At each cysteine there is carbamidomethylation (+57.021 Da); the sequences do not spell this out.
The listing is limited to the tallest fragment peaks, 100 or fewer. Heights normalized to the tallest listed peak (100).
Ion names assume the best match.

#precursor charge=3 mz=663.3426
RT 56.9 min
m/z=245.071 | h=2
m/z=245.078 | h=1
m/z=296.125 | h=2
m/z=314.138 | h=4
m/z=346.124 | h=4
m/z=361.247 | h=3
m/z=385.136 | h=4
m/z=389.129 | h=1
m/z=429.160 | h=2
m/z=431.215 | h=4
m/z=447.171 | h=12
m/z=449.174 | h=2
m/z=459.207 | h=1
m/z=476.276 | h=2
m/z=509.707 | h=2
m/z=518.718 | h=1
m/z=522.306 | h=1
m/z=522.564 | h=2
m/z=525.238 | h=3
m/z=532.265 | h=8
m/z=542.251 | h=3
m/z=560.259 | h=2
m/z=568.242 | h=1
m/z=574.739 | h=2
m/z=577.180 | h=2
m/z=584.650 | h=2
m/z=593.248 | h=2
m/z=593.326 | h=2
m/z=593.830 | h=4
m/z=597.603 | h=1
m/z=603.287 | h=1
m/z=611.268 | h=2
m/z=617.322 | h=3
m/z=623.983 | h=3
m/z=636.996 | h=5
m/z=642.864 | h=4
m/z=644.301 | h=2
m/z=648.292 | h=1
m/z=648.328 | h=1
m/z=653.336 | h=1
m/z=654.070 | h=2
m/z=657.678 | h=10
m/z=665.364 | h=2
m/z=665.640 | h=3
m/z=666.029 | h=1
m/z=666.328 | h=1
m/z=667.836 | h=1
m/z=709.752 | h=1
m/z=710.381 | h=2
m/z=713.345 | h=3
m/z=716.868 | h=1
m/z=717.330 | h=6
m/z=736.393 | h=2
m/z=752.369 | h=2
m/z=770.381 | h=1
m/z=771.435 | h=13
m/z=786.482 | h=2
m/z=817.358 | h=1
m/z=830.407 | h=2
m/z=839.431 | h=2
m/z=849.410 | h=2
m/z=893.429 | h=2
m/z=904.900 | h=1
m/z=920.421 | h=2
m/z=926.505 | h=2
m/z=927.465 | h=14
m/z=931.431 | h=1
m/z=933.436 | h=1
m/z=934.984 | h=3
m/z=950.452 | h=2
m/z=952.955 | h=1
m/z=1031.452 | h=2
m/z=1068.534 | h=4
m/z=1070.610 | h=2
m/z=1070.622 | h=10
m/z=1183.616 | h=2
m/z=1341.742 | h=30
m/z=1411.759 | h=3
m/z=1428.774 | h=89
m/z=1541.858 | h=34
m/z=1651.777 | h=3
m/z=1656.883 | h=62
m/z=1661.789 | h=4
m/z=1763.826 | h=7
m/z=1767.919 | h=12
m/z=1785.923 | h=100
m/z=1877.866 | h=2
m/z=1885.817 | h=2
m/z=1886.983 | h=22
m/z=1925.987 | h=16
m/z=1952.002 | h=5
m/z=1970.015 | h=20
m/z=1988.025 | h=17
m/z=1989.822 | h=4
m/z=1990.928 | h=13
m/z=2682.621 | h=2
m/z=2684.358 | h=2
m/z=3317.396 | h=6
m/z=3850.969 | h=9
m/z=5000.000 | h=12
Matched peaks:
y3: 361.247
y4: 476.276
y9: 1070.622
y10²⁺: 593.326
y11²⁺: 642.864
y12: 1341.742
y13: 1428.774
y14: 1541.858
y14²⁺: 771.435
y15: 1656.883
y16: 1785.923
y17: 1886.983
b4: 447.171
b5: 560.259
y13-NH3: 1411.759
y16-H2O: 1767.919
y17-H2O²⁺: 934.984
b3-H2O: 314.138
b4-H2O: 429.160
b5-H2O: 542.251
a5: 532.265
parent-NH3³⁺: 657.678
parent: 1988.025
internal ED: 245.078
internal TED: 346.124
internal TEDI: 459.207
Candidate: TTEDISGVDERPLVDLTK
Estimated confidence: high, 99%
Mods: none; Elemental formula: C84H142N22O33; Calculated monoisotopic mass: 1987.0110 Da; Precursor mass error: -2.5 ppm; Share of listed intensity explained: 65%; Backbone bonds with an ion: 11 of 17; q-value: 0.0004; Neutral mass: 1987.006 Da; Order not shown by the fragments: E10-V14, L16-K18

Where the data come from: This one is from Adineta vaga. Proteins were proteolysed with trypsin. Instrument used: timsTOF Pro.